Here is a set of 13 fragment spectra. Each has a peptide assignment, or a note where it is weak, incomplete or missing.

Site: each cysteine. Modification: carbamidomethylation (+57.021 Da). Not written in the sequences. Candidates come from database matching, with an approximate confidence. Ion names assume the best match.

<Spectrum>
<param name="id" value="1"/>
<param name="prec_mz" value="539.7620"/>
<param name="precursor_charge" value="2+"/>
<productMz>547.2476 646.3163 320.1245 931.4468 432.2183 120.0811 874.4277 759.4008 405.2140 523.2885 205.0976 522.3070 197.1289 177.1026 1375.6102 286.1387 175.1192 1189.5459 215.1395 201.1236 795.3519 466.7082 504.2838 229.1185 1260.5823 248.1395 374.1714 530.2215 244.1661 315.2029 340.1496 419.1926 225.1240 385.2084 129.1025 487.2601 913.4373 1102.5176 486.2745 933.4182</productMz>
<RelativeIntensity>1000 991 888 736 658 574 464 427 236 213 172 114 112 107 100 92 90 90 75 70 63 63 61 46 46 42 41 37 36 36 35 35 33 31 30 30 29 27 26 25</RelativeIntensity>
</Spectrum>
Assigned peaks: y1 +R 175.1192, y4 +GAE 432.2183, y5 +D 547.2476, y6 +V 646.3163, y7 +L 759.4008, y8 +D 874.4277, y9 +G 931.4468, b2 +FG 205.0976, b3 +D 320.1245, y5-NH3 530.2215, y9-H2O 913.4373, a2 177.1026, int. DL-CO 201.1236, int. DL 229.1185, int. GDL 286.1387, int. GDLV 385.2084, imm. F 120.0811
Call: FGDLVDGAER, 99%
Mods: none; Elemental formula: C46H71N13O17; Precursor mass error: +0.3 ppm; Cleavages seen: 7 of 9; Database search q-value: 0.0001; Residues the ladder does not order: G7-E9

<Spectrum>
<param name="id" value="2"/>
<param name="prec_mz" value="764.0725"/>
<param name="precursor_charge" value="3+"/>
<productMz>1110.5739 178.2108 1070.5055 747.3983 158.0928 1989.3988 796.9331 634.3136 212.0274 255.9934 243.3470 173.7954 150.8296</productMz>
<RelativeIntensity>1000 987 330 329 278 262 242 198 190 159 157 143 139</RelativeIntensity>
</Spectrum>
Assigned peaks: y5 634.3136, y6 +L 747.3983, y9 +SYI 1110.5739, y13 2+ 796.9331, a2 158.0928
Call: NAPTNTVLQQISYILSDREK, 60%

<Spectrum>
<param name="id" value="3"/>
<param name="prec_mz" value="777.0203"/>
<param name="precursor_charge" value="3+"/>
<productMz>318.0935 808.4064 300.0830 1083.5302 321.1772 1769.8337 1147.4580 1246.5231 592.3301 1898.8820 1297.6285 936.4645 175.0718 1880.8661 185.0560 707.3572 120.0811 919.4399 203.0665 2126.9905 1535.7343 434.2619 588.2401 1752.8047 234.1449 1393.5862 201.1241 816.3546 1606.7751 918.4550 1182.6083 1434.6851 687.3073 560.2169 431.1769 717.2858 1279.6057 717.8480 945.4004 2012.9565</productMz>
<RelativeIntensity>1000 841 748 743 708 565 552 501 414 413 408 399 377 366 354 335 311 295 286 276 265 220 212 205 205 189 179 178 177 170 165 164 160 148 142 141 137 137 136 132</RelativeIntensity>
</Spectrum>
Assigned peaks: y2 +SK 234.1449, y3 +S 321.1772, y4 +I 434.2619, y6 +SA 592.3301, y7 +D 707.3572, y8 +T 808.4064, y9 +Q 936.4645, y10 +F 1083.5302, y11 +V 1182.6083, y12 +D 1297.6285, y13 +H 1434.6851, y13 2+ 717.8480, y14 +T 1535.7343, y15 +A 1606.7751, y16 +Y 1769.8337, y17 +E 1898.8820, y19 +DL 2126.9905, b2 +DS 203.0665, b3 +D 318.0935, b4 +L 431.1769, b5 +E 560.2169, b10 1147.4580, b11 +V 1246.5231, b12 +F 1393.5862, y9-H2O 918.4550, y9-NH3 919.4399, y16-NH3 1752.8047, y17-H2O 1880.8661, b2-H2O 185.0560, b3-H2O 300.0830, a2 175.0718, int. IS 201.1241, imm. F 120.0811
Call: DSDLEYATHDVFQTDSAISSK, 99%
Mods: none; Elemental formula: C99H149N25O40; Precursor mass error: -0.1 ppm; Cleavages seen: 17 of 20; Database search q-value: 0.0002; Residues the ladder does not order: D1-S2, S16-A17, S20-K21

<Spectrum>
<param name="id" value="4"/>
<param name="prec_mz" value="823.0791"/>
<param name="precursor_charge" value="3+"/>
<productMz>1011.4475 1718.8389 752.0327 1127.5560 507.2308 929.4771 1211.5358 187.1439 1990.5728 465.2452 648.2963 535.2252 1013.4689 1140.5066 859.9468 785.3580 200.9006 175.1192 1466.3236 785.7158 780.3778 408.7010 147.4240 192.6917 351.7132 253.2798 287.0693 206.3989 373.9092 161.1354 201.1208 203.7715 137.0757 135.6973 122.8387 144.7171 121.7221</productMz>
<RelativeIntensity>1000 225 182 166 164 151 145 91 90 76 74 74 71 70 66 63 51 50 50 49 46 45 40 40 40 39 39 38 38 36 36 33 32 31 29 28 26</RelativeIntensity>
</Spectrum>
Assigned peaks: y1 +R 175.1192, y5 648.2963, y6 +H 785.3580, y8 +PE 1011.4475, y9 +E 1140.5066, y10 +A 1211.5358, y15 1718.8389, y15 2+ 859.9468, a2 187.1439, int. PDNAH 535.2252
Call: ITPDNAHPALLLAEPEHTQEDR, 90%
Mods: none; Elemental formula: C106H167N31O37; Precursor mass error: +0.6 ppm; Cleavages seen: 7 of 21; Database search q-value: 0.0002; Residues the ladder does not order: I1-H7, P8-L12, P15-E16, T18-D21

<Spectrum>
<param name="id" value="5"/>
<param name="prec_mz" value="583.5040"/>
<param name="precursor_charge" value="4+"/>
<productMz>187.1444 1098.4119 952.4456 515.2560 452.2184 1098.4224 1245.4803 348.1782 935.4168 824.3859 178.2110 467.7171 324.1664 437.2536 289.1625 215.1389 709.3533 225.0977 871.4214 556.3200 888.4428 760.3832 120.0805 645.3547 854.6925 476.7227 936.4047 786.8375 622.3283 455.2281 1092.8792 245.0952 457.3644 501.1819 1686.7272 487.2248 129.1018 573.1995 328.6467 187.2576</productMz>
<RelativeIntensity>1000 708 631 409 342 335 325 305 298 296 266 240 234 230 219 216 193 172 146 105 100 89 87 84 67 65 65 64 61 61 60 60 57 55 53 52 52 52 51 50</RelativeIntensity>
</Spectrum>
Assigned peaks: y2 +NR 289.1625, y8 2+ 501.1819, y9 +P 1098.4119, y10 +F 1245.4803, y13 2+ +VDL 786.8375, b4 515.2560, b8 2+ 487.2248, imm. F 120.0805
Call: KRDDPM[+15.9949]VDLFPDDDHDDNR, 90%
Mods: oxidation on M6; Elemental formula: C95H143N29O38S; Precursor mass error: -0.0 ppm; Cleavages seen: 7 of 18; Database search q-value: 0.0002; Residues the ladder does not order: K1-D4, P5-M6, V7-D8, D12-D17, N18-R19

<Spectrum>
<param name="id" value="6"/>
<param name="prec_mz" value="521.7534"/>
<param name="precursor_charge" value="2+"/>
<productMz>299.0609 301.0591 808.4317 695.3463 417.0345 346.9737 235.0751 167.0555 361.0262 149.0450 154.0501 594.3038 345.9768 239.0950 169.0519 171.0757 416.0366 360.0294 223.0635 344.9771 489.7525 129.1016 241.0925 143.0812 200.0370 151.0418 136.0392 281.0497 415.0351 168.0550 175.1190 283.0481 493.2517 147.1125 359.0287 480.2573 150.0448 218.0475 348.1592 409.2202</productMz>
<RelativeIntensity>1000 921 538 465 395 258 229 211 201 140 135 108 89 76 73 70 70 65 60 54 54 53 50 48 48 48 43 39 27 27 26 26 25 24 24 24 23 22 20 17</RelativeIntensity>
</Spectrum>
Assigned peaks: y1 +R 175.1190, y3 +SF 409.2202, y4 +A 480.2573, y5 +N 594.3038, y6 +T 695.3463, y7 +I 808.4317, b2 +SM[+15.9949] 235.0751, b3 +I 348.1592, b2-CH4SO 171.0757, precursor-CH4SO 2+ 489.7525
Call: SM[+15.9949]ITNASFR, 99%
Mods: oxidation on M2; Elemental formula: C43H71N13O15S; Precursor mass error: +0.9 ppm; Cleavages seen: 6 of 8; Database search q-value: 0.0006; Residues the ladder does not order: S1-M2, S7-F8

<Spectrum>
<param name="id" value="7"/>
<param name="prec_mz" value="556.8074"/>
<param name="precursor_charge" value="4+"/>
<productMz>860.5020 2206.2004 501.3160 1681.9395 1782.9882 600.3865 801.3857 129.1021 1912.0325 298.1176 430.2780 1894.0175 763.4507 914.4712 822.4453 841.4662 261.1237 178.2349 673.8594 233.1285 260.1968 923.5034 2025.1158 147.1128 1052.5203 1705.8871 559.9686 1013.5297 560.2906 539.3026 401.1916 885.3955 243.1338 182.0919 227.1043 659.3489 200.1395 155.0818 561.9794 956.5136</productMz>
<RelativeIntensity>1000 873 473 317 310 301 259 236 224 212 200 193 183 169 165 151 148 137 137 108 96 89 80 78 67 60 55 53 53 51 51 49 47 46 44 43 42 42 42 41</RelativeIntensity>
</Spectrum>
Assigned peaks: y4 430.2780, y5 +A 501.3160, y6 +V 600.3865, y7 +Y 763.4507, y8 +P 860.5020, y15 1681.9395, y15 2+ 841.4662, y16 +T 1782.9882, y17 +E 1912.0325, y17 2+ 956.5136, y18 +L 2025.1158, y17-H2O 1894.0175, b2-H2O 182.0919, b12-H2O 2+ 673.8594, b15-H2O 1705.8871, int. PE 227.1043, int. PY-CO 233.1285, int. LE 243.1338, int. PY 261.1237
Call: QALETPDRPEVKPYVAGVVR, 90%
Mods: none; Elemental formula: C99H162N28O30; Precursor mass error: -0.3 ppm; Cleavages seen: 9 of 19; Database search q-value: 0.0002; Residues the ladder does not order: Q1-A2, P6-K12, G17-R20

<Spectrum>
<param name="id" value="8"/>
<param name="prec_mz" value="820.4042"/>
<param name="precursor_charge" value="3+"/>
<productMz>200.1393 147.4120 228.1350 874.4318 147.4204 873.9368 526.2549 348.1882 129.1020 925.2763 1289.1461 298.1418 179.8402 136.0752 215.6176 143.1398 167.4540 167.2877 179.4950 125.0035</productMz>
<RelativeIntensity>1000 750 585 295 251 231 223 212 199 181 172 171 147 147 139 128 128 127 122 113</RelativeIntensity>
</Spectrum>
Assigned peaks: y3 +SNK 348.1882, y16 2+ 873.9368, b2 +NL 228.1350, y1-H2O 129.1020, a2 200.1393, int. EPA 298.1418, y16 2+ isotope 874.4318
Call: NLLNEEPAEEVLMSKDDAISNK, 60%

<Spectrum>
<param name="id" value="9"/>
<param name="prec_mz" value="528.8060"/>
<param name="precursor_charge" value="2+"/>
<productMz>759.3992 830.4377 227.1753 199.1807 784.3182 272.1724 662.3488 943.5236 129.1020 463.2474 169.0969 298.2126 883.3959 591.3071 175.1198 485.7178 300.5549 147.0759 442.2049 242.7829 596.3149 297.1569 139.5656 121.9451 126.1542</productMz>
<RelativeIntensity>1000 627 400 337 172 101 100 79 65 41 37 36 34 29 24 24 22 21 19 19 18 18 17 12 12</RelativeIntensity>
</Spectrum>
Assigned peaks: y4 463.2474, y5 +Q 591.3071, y6 +A 662.3488, y7 +P 759.3992, y8 +A 830.4377, y9 +L 943.5236, b2 +IL 227.1753, b3 +A 298.2126, y1-H2O 129.1020, a2 199.1807, int. AP 169.0969, int. PAQ 297.1569
Call: ILAPAQTQSK, 99%
Mods: none; Elemental formula: C46H81N13O15; Precursor mass error: -0.1 ppm; Cleavages seen: 6 of 9; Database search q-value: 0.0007; Residues the ladder does not order: T7-K10

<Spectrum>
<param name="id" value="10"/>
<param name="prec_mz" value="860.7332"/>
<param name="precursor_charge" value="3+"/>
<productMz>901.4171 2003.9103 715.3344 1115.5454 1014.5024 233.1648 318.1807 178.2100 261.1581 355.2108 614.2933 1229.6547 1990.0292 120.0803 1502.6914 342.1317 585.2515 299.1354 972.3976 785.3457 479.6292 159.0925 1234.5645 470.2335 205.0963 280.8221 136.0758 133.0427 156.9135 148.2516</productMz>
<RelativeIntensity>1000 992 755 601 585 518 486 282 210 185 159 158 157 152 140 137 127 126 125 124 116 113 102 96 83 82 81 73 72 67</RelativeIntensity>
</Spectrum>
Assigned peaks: y3 +HAK 355.2108, y4 +D 470.2335, y6 +SG 614.2933, y7 +T 715.3344, y8 +W 901.4171, y9 +L 1014.5024, y10 +T 1115.5454, y13 +NCL 1502.6914, y18 2003.9103, b2 +IF 261.1581, b3 +G 318.1807, y6-NH3 2+ 299.1354, a2 233.1648, int. FG 205.0963, imm. F 120.0803, imm. C(cam) 133.0427, imm. W 159.0925
Call: IFGASTPMGSENCLTLWTSGDHAK, 90%
Mods: only the fixed ones; Elemental formula: C111H170N30O37S2; Precursor mass error: -0.3 ppm; Cleavages seen: 11 of 23; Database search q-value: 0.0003; Residues the ladder does not order: I1-F2, A4-T6, P7-E11, N12-L14, S19-G20, H22-K24

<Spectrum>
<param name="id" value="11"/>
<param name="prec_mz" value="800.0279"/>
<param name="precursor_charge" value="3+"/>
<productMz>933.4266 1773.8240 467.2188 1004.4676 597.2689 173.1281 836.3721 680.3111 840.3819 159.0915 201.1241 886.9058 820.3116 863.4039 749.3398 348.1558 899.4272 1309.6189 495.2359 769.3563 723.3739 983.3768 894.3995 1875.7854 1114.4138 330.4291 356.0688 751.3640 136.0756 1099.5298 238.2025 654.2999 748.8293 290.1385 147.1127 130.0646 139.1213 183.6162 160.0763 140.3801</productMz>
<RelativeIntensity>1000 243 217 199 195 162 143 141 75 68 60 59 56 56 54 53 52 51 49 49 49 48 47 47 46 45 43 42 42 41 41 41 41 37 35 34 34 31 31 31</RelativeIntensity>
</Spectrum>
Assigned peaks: y1 +K 147.1127, y7 749.3398, y8 +S 836.3721, y9 +P 933.4266, y9 2+ 467.2188, y10 +A 1004.4676, y17 2+ 886.9058, b2 +IS 201.1241, b3 +M[+15.9949] 348.1558, b4 +F 495.2359, a2 173.1281, int. PPWTD 597.2689, imm. W 159.0915
Call: ISM[+15.9949]FMPPWTDTAAPSSSNANEK, 85%
Mods: oxidation on M3; Elemental formula: C103H156N26O36S2; Precursor mass error: +0.1 ppm; Cleavages seen: 9 of 21; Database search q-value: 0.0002; Residues the ladder does not order: I1-S2, P6-A12, S16-E21

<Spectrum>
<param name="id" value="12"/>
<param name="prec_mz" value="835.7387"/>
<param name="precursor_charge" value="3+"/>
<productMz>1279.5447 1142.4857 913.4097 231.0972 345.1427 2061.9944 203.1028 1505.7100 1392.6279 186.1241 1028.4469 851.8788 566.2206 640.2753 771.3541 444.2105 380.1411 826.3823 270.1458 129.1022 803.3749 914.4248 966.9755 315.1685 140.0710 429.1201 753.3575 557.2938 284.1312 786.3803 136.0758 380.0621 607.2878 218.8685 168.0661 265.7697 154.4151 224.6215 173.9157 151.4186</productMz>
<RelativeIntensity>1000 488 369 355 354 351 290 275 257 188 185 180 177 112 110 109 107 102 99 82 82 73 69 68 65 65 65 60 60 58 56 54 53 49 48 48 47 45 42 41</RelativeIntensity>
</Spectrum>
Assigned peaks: y6 826.3823, y7 +S 913.4097, y8 +D 1028.4469, y9 +N 1142.4857, y10 +H 1279.5447, y10 2+ 640.2753, y11 +I 1392.6279, y12 +L 1505.7100, y12 2+ 753.3575, y16 2+ 966.9755, y17 +E 2061.9944, b2 +TE 231.0972, b3 +N 345.1427, b4 +V 444.2105, a2 203.1028, int. SQV 315.1685, imm. Y 136.0758
Call: TENVESQVLLIHNDSPNYNYR, 99%
Mods: none; Elemental formula: C108H165N31O38; Precursor mass error: +0.4 ppm; Cleavages seen: 11 of 20; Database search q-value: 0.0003; Residues the ladder does not order: T1-E2, S6-L9, P16-R21

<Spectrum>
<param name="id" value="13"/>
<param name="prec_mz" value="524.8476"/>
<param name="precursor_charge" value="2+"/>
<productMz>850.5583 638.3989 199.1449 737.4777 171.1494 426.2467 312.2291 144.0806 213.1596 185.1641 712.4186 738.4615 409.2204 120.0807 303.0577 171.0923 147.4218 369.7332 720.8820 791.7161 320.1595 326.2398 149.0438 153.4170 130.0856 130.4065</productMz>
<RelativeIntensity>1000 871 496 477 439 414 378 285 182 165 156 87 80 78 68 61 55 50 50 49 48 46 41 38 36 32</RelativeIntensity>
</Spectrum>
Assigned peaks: y4 426.2467, y6 +LV 638.3989, y7 +V 737.4777, y8 +L 850.5583, b2 +VV 199.1449, b3 +L 312.2291, y4-NH3 409.2204, a2 171.1494, int. VL-CO 185.1641, int. VL 213.1596
Call: VVLVLVPGPR, 90%
Mods: none; Elemental formula: C50H89N13O11; Precursor mass error: +0.2 ppm; Cleavages seen: 4 of 9; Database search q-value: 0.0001; Residues the ladder does not order: L5-V6, P7-R10

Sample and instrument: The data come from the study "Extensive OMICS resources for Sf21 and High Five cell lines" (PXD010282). Species in the dataset: Spodoptera frugiperda and Trichoplusia ni. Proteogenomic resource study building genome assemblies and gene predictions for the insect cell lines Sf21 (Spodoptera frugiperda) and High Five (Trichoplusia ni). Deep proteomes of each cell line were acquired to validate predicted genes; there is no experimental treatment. Proteins were digested with trypsin. Where isotope peaks gave a fragment's charge, it was converted to its singly charged m/z.